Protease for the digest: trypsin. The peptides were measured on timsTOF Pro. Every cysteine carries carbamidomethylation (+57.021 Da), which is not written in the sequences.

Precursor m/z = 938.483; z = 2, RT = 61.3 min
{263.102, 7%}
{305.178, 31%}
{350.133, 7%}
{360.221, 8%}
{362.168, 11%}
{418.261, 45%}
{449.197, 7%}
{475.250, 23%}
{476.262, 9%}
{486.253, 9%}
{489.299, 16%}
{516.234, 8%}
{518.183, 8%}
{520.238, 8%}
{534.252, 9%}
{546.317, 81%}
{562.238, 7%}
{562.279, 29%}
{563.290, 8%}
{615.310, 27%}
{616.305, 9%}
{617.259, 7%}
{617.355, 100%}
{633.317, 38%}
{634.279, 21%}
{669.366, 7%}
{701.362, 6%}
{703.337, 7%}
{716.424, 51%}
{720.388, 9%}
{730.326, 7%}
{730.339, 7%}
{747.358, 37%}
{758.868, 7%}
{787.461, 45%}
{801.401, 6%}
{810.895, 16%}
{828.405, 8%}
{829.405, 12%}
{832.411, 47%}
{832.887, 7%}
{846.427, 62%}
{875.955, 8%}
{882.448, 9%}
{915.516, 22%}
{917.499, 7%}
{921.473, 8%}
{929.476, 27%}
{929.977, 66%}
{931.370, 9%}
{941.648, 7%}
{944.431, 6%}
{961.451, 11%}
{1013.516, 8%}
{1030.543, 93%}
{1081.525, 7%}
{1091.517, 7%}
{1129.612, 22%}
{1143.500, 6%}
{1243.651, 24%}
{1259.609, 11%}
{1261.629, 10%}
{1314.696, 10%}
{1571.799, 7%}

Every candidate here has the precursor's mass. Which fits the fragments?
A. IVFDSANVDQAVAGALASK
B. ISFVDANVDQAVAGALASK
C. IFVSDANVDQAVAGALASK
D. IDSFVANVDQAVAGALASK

A, sequence IVFDSANVDQAVAGALASK. Compare the matched b and y ions: 22 for A, 19 for B, 19 for C and 19 for D.

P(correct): 99%
Ion assignments:
int. FD: 263.102
y3: 305.178
int. FDS: 350.133
b3: 360.221
int. VFD: 362.168
y4: 418.261
int. VFDS: 449.197
b4: 475.250
y5: 489.299
y6: 546.317
b5: 562.279
b6-H2O: 615.310
y7: 617.355
b6: 633.317
y15^2+: 701.362
y8: 716.424
b7-NH3: 730.339
b7: 747.358
y16^2+: 758.868
y9: 787.461
b8-H2O: 828.405
b8-NH3: 829.405
y17^2+: 832.411
b8: 846.427
y10: 915.516
precursor-H2O^2+: 929.476
precursor-NH3^2+: 929.977
b9-NH3: 944.431
b9: 961.451
y11-NH3: 1013.516
y11: 1030.543
y12: 1129.612
y13: 1243.651
b12: 1259.609
y14: 1314.696
b16: 1571.799